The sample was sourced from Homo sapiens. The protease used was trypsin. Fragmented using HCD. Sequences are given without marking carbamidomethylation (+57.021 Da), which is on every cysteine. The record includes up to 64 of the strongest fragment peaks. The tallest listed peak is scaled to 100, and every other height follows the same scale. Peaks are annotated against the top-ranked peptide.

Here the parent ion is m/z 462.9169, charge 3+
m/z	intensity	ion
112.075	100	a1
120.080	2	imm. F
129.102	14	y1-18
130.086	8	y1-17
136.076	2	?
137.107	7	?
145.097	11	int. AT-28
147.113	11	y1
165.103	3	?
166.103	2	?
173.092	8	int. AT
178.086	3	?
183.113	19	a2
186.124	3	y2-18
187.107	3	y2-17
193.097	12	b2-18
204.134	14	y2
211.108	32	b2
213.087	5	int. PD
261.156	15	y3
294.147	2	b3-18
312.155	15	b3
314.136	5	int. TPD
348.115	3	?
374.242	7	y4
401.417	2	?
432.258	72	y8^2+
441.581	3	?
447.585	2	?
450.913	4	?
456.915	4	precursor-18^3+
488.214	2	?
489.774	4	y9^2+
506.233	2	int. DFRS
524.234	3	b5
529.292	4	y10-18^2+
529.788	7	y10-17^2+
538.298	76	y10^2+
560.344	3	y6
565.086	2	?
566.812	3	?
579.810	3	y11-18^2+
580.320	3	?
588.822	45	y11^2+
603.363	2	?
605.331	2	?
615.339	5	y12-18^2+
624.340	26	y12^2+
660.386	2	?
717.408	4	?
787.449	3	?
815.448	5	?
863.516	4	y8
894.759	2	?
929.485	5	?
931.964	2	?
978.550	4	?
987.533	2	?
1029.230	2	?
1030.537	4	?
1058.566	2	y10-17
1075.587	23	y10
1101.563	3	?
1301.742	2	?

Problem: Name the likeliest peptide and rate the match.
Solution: [Acetyl]-PATPDFRSVLGGK
Confidence in the match: 99%

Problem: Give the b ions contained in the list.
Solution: b2, b3 and b5.

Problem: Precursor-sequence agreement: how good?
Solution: Against the calculated m/z of 462.9174, the error is -1.0 ppm.

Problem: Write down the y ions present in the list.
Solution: y1, y2, y3, y4, y6, y8, y9, y10, y11 and y12.

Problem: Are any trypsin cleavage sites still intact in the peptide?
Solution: No cut occurred after R7, so the count is 1.